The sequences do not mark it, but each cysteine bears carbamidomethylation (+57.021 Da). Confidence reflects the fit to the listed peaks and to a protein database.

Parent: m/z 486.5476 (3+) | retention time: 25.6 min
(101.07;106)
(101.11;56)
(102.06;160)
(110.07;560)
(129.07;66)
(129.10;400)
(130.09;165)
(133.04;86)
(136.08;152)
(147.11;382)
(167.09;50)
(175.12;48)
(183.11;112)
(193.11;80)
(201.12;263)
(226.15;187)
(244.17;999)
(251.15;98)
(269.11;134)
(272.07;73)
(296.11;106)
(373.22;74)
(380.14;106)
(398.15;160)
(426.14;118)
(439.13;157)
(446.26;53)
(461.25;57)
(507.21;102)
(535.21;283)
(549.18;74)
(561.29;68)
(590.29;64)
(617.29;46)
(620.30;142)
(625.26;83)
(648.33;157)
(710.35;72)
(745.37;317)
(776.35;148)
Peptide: HMEHIQCYDPK (confidence 0.99)
PTMs: only the fixed ones
Monoisotopic mass: 1456.6228 Da
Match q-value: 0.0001
Protein match: Glutamine synthetase (G4V9E4)
Position in protein: 284-294
Organism: Schistosoma mansoni
Observed mass: 1456.621 Da
Residues the ladder does not order: H1-M2, I5-Q6, C7-D9
Fragment annotation:
| m/z | ion |
|---|---|
| 147.11 | y1+ |
| 244.17 | y2+ |
| 269.11 | b2+ |
| 398.15 | b3+ |
| 535.21 | b4+ |
| 776.35 | b6+ |
| 129.10 | y1-H2O+ |
| 130.09 | y1-NH3+ |
| 226.15 | y2-H2O+ |
| 380.14 | b3-H2O+ |
| 507.21 | a4+ |
| 251.15 | HI internal |
| 439.13 | CYD internal |
| 101.07 | imm. Q |
| 101.11 | imm. K |
| 102.06 | imm. E |
| 110.07 | imm. H |
| 133.04 | imm. C(cam) |
| 136.08 | imm. Y |

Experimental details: The sample derives from Schistosoma mansoni. Sample conditions: material: esophageal fragment; time: adult, 45 days after mouse infection. The proteins underwent trypsin digestion.